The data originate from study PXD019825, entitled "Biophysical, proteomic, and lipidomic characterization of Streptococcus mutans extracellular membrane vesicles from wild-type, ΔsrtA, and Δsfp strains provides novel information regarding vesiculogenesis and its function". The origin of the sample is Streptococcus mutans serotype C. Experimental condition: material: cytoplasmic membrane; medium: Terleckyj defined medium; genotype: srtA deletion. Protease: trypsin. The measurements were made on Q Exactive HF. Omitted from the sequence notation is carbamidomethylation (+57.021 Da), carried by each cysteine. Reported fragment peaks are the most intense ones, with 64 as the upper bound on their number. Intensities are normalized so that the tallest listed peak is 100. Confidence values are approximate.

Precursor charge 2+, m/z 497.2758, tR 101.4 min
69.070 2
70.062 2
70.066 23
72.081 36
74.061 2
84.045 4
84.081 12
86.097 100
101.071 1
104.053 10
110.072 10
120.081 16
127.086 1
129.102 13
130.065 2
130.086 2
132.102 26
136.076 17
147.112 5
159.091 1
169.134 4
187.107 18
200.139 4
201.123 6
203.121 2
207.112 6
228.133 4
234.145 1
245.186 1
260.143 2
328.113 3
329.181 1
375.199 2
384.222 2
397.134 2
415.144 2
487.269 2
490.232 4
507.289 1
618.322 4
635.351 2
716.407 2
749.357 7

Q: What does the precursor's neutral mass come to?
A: First m/z − 1.00728, then × 2: 992.537 Da.

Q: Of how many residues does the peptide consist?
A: The peptide is 8 residues long.

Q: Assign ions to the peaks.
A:
| m/z | ion |
|---|---|
| 84.081 | K-NH3 immonium |
| 86.097 | L/I immonium |
| 104.053 | M immonium |
| 120.081 | F immonium |
| 132.102 | y1 |
| 200.139 | int. NL-CO |
| 228.133 | int. NL |
| 245.186 | y2 |
| 260.143 | b2 |
| 487.269 | b4 |
| 490.232 | int. NLFD |

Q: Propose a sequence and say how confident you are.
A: MKNLFDIL [almost certain]

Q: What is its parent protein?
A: GntR family transcriptional regulator (IGS65_002930, A0AAX1K4J9), residues 203 to 210.